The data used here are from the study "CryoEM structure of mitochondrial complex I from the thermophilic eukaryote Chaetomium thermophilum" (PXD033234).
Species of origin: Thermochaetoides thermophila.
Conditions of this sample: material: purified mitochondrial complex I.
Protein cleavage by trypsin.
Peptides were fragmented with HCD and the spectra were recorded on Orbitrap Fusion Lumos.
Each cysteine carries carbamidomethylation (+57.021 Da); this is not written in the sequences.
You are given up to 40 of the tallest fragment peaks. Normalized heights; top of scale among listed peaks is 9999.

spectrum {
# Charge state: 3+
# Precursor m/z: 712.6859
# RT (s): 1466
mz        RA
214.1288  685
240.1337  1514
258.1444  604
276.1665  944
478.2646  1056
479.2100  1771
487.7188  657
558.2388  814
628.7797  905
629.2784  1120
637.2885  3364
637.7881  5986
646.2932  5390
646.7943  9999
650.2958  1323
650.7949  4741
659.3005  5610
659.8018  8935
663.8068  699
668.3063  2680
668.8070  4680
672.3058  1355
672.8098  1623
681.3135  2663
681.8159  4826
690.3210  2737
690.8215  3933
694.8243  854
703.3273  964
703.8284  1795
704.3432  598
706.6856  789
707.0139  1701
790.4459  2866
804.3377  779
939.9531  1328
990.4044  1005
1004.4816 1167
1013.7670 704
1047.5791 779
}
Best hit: KEGSASDEEGVEKPKSPFSK
Assignment confidence: high
Competing matches: nothing close
Chemical formula: C91H146N24O35 | Calculated monoisotopic mass: 2135.0382 Da | Explained intensity: 14% | Source protein: Meiotic expression up-regulated protein 6 PH domain-containing protein (CTHT_0073550, G0SHV9) | Protein positions: 477-496 | Protein's organism: Chaetomium thermophilum | Neutral mass: 2135.036 Da | Order taken from the database: G3-E8, E9-G10, E12-K13, P14-S16, P17-K20
Fragment ions: b2-18 240.13, b2 258.14, y4 478.26, precursor-18(3+) 706.69, precursor-17(3+) 707.01, y7 790.45, b8 804.34, y18(2+) 939.95, b10 990.40, y19(2+) 1004.48, y9 1047.58